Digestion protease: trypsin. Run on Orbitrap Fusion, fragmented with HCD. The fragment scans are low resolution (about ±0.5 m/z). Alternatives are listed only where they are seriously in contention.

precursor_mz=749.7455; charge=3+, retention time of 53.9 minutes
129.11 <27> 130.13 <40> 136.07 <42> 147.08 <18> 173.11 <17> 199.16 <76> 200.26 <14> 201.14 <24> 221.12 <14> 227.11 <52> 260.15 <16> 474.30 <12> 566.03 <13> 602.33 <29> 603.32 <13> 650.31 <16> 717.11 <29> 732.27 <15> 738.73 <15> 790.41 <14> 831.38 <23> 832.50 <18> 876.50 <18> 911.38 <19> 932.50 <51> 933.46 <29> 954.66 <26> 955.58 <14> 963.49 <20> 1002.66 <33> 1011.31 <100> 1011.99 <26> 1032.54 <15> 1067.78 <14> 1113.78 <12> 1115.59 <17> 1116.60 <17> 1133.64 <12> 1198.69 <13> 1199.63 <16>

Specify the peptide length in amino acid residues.
22 amino acid residues.

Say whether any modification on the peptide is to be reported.
No, none to report.

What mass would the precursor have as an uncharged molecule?
2246.215 Da, the result of (m/z minus 1.00728) times 3.

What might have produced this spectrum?
ILLSSGRDSSVTVTNDGATILK, very strong

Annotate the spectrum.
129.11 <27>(y1-H2O) 130.13 <40>(?) 136.07 <42>(?) 147.08 <18>(y1) 173.11 <17>(?) 199.16 <76>(a2) 200.26 <14>(?) 201.14 <24>(?) 221.12 <14>(?) 227.11 <52>(b2) 260.15 <16>(y2) 474.30 <12>(y4) 566.03 <13>(?) 602.33 <29>(y6) 603.32 <13>(y6 isotope) 650.31 <16>(?) 717.11 <29>(?) 732.27 <15>(?) 738.73 <15>(?) 790.41 <14>(?) 831.38 <23>(y8) 832.50 <18>(?) 876.50 <18>(?) 911.38 <19>(y18²⁺ or b9-H2O) 932.50 <51>(y9) 933.46 <29>(y9 isotope) 954.66 <26>(y19²⁺) 955.58 <14>(?) 963.49 <20>(?) 1002.66 <33>(?) 1011.31 <100>(y20²⁺) 1011.99 <26>(?) 1032.54 <15>(?) 1067.78 <14>(y21²⁺) 1113.78 <12>(?) 1115.59 <17>(b11) 1116.60 <17>(?) 1133.64 <12>(?) 1198.69 <13>(?) 1199.63 <16>(b12-NH3)